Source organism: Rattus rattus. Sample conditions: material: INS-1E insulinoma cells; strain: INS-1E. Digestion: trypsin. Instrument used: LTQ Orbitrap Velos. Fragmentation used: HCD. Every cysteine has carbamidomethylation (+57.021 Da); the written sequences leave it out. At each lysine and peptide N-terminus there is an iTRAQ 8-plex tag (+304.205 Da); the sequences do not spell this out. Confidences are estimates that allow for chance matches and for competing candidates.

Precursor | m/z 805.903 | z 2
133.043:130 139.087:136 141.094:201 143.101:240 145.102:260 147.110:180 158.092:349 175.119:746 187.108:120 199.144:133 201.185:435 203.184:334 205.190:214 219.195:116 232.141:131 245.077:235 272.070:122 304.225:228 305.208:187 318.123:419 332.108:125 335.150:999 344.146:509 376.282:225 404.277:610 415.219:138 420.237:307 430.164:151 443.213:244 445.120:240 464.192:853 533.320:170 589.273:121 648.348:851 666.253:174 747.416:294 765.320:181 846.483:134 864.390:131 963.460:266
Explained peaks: 175.119 (y1 +R), 335.150 (y2 +C), 464.192 (y3 +E), 666.253 (y5 +SD), 765.320 (y6 +V), 864.390 (y7 +V), 963.460 (y8 +V), 404.277 (b1 +V), 533.320 (b2 +E), 648.348 (b3 +D), 747.416 (b4 +V), 846.483 (b5 +V), 158.092 (y1-NH3), 318.123 (y2-NH3), 376.282 (a1), 187.108 (int(VS)), 199.144 (int(VV)), 245.077 (int(ED)), 332.108 (int(SDE)), 344.146 (int(EDV)), 443.213 (int(EDVV)), 133.043 (imm(C(cam))), 305.208 (intact tag)
Proposed sequence: VEDVVVSDECR
Assignment confidence: 99%
Matched intensity: 69%; Bond coverage: 9 of 10; From protein: Glucosamine 6-phosphate N-acetyltransferase (Gnpnat1, A6KDZ8); Residues: 119-129; Stretches of unproven order: S7-D8